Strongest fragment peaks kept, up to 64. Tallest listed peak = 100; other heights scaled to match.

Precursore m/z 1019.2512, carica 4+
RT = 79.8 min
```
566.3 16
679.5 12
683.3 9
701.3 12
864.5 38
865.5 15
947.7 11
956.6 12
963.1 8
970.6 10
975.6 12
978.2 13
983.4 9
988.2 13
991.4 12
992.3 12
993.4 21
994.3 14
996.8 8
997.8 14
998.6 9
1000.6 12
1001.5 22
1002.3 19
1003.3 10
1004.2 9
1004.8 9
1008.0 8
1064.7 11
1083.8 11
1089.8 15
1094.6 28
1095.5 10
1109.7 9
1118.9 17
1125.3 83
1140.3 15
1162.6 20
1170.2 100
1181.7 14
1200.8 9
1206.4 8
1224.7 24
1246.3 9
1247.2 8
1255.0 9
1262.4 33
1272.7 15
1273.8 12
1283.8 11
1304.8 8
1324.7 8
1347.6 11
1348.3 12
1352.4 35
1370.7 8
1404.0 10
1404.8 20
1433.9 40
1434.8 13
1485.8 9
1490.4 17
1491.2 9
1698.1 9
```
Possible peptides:
#1 DGSVTQIPILTM(+15.99)PGDDDTHPIPDLTGYITEGQIYIDR at M+1: very likely, 90%
PTMs: oxidation on M12
Elemental formula: C178H278N44O63S
Cleavages seen: 8 of 36
Protein match: A-type ATP synthase subunit B (atpB, Q48333)
Residues: 298-334
Observed mass: 4072.976 Da (M+1 peak)
Labelled peaks: 566.3 y4; 679.5 y5; 683.3 b7-H2O; 701.3 b7; 864.5 y7; 865.5 y7 13C; 1094.6 y9; 1095.5 y9 13C; 1125.3 y30^3; 1272.7 b12; 1273.8 b12 13C; 1352.4 b26^2 or y24^2; 1370.7 y11; 1433.9 b27^2; 1490.4 b28^2; 1698.1 b32^2

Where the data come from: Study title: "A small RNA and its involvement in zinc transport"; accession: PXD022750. Sample: Haloferax volcanii. Experimental condition: strain: H66; genotype: wild type; material: cells; extract: cytosolic fraction; medium: Hv-Ca medium with uracil; time: exponential phase (OD650 0.6-0.74). Digestion of the proteins employed trypsin. Acquired on LTQ Orbitrap Velos with CID. Fragments were measured at unit resolution, so match them within 0.5 m/z.